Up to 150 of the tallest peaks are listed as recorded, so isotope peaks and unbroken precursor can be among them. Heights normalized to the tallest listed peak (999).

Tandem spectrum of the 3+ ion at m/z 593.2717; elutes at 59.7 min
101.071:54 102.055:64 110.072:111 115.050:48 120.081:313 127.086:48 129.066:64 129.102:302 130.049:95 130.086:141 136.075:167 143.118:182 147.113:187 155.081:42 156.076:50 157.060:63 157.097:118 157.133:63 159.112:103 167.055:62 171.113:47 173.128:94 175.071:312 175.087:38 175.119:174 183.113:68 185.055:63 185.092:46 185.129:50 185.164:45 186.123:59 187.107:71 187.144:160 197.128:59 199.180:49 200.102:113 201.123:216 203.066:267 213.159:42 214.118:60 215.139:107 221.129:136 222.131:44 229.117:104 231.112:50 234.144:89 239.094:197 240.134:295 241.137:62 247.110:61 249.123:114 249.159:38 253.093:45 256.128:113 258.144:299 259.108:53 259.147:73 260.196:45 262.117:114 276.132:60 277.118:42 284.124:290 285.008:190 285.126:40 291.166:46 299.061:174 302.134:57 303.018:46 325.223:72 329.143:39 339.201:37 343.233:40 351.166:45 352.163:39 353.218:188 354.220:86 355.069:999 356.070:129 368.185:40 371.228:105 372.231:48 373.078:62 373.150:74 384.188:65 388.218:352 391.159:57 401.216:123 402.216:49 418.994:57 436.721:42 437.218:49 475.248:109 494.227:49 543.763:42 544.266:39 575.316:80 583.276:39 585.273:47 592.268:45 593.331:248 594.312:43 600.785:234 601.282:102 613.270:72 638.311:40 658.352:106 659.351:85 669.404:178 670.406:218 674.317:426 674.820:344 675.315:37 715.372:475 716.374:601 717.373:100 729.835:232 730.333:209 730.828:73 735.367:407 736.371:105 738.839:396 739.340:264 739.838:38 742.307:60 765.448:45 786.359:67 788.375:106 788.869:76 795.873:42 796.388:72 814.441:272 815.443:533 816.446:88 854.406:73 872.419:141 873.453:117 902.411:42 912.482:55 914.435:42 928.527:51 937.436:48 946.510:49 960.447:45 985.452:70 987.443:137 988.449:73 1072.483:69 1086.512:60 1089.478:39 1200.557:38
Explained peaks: 147.113 y1, 234.144 y2, 291.166 y3, 388.218 y4, 475.248 y5, 638.311 y6, 735.367 y7, 368.185 y7(2+), 872.419 y8, 987.443 y9, 494.227 y9(2+), 1086.512 y10, 543.763 y10(2+), 1200.557 y11, 600.785 y11(2+), 674.317 y12(2+), 738.839 y13(2+), 788.375 y14(2+), 203.066 b2, 302.134 b3, 129.102 y1-H2O, 130.086 y1-NH3, 854.406 y8-H2O, 729.835 y13-H2O(2+), 185.055 b2-H2O, 284.124 b3-H2O, 175.071 a2, 329.143 internal NVD, 352.163 internal VDH, 373.150 internal EFN-H2O, 391.159 internal EFN, 102.055 immonium E, 110.072 immonium H, 120.081 immonium F, 136.075 immonium Y, 285.126 b3-H2O+i, 544.266 y10(2+)+i, 601.282 y11(2+)+i, 674.820 y12(2+)+i, 730.333 y13-H2O(2+)+i, 730.828 y13-H2O(2+)+2i, 736.371 y7+i, 739.340 y13(2+)+i, 739.838 y13(2+)+2i, 988.449 y9+i
Proposed peptide: DSVEFNVDHPYSPGSK
Assignment confidence: 0.99
Close rivals: nothing close
Formula: C78H112N20O28
Calculated mass: 1776.7955 Da
Intensity explained: 38%
Bond coverage: 14 of 15
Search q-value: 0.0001
Neutral mass: 1776.793 Da
Order not shown by the fragments: D1-S2
Another precursor seems to contribute: GVTIVGGSIPER (2+, m/z 592.84): 157.097 b2, 175.119 y1, 258.144 b3, 371.228 b4, 401.216 y3, 658.352 y6, 715.372 y7, 814.441 y8

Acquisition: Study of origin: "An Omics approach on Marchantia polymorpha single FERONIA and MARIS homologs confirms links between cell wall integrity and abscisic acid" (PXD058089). The sample under study is from Marchantia polymorpha. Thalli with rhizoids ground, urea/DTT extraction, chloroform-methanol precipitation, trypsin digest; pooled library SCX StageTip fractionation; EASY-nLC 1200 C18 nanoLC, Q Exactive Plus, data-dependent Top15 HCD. Conditions of this sample: run type: fraction series; material: thallus with rhizoids; pooled conditions: Tak-1, Tak-2, Mpfer-1, Mpmri-1; extract: strong cation exchange fractionation; fraction: SCX fraction 5. Digestion enzyme: trypsin. The measurements used Q Exactive Plus as the mass spectrometer and HCD for fragmentation.